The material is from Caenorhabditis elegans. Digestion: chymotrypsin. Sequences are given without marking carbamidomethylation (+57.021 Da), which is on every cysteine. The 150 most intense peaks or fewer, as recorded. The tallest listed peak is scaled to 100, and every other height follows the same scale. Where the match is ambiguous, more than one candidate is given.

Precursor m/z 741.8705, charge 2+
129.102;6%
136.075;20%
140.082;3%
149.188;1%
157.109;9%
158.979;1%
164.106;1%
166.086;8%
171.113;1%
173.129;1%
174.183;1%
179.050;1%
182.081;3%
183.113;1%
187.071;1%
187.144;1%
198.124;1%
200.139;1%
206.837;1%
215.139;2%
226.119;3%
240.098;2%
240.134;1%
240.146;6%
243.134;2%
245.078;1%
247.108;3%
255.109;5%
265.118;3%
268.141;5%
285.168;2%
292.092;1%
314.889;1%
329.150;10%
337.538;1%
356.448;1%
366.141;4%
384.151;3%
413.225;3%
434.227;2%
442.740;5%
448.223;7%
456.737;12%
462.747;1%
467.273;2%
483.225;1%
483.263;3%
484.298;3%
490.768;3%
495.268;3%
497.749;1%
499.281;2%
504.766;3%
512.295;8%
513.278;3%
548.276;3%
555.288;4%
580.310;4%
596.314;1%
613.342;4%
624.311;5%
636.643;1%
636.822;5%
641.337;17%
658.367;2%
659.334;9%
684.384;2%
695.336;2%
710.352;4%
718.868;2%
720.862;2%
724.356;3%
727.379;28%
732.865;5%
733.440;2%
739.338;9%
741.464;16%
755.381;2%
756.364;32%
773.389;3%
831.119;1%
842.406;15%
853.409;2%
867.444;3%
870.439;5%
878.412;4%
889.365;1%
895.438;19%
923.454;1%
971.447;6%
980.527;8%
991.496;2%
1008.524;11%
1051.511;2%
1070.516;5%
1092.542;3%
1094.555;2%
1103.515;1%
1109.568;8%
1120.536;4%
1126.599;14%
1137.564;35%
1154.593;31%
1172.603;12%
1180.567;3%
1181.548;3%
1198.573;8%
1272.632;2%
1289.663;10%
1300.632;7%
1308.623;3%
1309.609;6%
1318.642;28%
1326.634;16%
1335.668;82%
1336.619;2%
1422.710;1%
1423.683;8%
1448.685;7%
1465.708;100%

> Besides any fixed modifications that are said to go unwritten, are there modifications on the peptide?
No reportable modification.

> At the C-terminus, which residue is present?
Phenylalanine, written F.

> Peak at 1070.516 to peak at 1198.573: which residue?
It works out to 128.057, which fits glutamine (Q) (residue mass 128.059).

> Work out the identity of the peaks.
166.086 is y1+ +F | 329.150 is y2+ +Y | 727.379 is y5+ +RLE | 842.406 is y6+ +D | 971.447 is y7+ +E | 1070.516 is y8+ +V | 1198.573 is y9+ +Q | 1326.634 is y10+ +Q | 285.168 is b2+ +RQ | 413.225 is b3+ +Q | 512.295 is b4+ +V | 641.337 is b5+ +E | 756.364 is b6+ +D | 456.737 is b7++ +R | 513.278 is b8++ +L | 1154.593 is b9+ +E | 659.334 is b10++ +Y | 710.352 is y5-NH3+ | 1180.567 is y9-H2O+ | 1181.548 is y9-NH3+ | 1308.623 is y10-H2O+ | 1309.609 is y10-NH3+ | 268.141 is b2-NH3+ | 495.268 is b4-NH3+ | 624.311 is b5-NH3+ | 739.338 is b6-NH3+ | 895.438 is b7-NH3+ | 448.223 is b7-NH3++ | 1008.524 is b8-NH3+ | 504.766 is b8-NH3++ | 1137.564 is b9-NH3+ | 1300.632 is b10-NH3+ | 484.298 is a4+ | 613.342 is a5+ | 1126.599 is a9+ | 732.865 is precursor-H2O++ | 215.139 is internal LE-CO | 243.134 is internal LE | 245.078 is internal ED | 136.075 is Y immonium

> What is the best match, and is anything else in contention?
RQQVEDRLEYF
Confidence in the match: 99%
Other contenders: -

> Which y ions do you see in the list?
y1, y2, y5, y6, y7, y8, y9 and y10.